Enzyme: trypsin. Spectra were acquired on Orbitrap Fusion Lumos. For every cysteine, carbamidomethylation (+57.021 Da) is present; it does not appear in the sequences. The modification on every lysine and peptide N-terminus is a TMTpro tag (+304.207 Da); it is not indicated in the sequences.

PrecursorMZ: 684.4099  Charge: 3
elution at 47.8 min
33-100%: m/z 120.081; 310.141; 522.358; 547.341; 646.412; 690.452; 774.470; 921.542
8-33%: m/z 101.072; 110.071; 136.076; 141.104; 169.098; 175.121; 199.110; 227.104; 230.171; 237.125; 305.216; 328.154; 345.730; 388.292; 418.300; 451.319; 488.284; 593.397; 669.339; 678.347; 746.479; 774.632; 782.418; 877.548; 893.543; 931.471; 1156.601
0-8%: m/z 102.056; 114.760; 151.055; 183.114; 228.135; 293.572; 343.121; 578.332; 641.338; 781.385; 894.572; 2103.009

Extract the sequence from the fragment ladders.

Taking the precursor at m/z 684.4099 with its charge of 3+, we get a neutral mass of 2050.208 Da.

In the y series, reading runs from the C-terminus and begins at water plus a proton (19.018):
y1 451.319: +432.301 = K(+304.21)
y2 522.358: +71.039 = A
y3 593.397: +71.039 = A
y4 690.452: +97.055 = P
Last y ion to whole peptide (MH+): 1360.76 = an unread stretch

From a start of one proton (1.007), the b ions read from the N-terminal end:
b1 418.300: +417.293 = L/I with the terminal +304.21
b2 547.341: +129.041 = E
b3 646.412: +99.071 = V
b4 774.470: +128.058 = Q
b5 921.542: +147.072 = F

Between the cleavages of b 921.542 and y 690.452, by the precursor mass: 440.23 = an unread stretch

These singly charged ions give only part of the sequence: LEVQF[440.23]PAAK. I and L are not distinguished.

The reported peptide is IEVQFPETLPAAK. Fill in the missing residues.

440.23 = PETL (calculated 440.227)
Calculated mass 2050.196 Da; observed 2050.208 Da.

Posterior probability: 0.99
Peak assignments: 101.072 = immonium Q, 102.056 = immonium E, 120.081 = immonium F, 141.104 = int(PA-CO), 169.098 = int(PA), 199.110 = int(PE-CO), 227.104 = int(PE), 228.135 = int(VQ), 305.216 = intact tag, 310.141 = int(PET-H2O), 328.154 = int(PET), 345.730 = y4++, 418.300 = b1, 451.319 = y1, 522.358 = y2, 547.341 = b2, 593.397 = y3, 646.412 = b3, 690.452 = y4, 746.479 = a4, 774.470 = b4, 893.543 = a5, 921.542 = b5